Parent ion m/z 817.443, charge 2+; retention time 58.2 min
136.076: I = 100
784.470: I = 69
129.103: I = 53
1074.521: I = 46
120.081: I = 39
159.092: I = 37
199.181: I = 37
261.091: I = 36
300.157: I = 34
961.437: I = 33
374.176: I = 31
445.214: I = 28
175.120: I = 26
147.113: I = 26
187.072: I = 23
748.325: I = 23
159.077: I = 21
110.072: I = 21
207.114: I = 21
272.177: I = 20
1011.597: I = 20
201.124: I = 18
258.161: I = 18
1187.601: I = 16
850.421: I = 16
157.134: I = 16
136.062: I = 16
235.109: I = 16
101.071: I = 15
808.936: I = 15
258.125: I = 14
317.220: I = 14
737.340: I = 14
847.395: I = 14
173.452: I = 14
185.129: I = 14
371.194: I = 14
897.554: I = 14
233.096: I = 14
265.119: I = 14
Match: WAIDHNIPLLTNAR
Certainty: probable
Formula: C74H116N22O20; Monoisotopic mass: 1632.8736 Da; Bond coverage: 5 of 13; Neutral mass: 1632.871 Da; Order not shown by the fragments: W1-A2, I3-H5, P8-A13
Peaks accounted for:
y7+	784.470
Imm-W	159.092
int(AID)	300.157
y1+	175.120
Imm-H	110.072
y9+	1011.597
b7+	850.421
parent-NH3++	808.936
b2+	258.125
b6+	737.340
y8+	897.554

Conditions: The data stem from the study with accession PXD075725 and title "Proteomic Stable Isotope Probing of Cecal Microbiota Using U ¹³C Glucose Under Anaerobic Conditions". Recorded for this sample: organism: mouse cecal microbiota; treatment: 100% U-13C glucose labelling; medium: deoxygenated M9 medium with 0.3 g/L sodium thioglycolate; setting: anaerobic incubation. Digest: trypsin. Peptides were fragmented with HCD and the spectra were recorded on Orbitrap Fusion Lumos.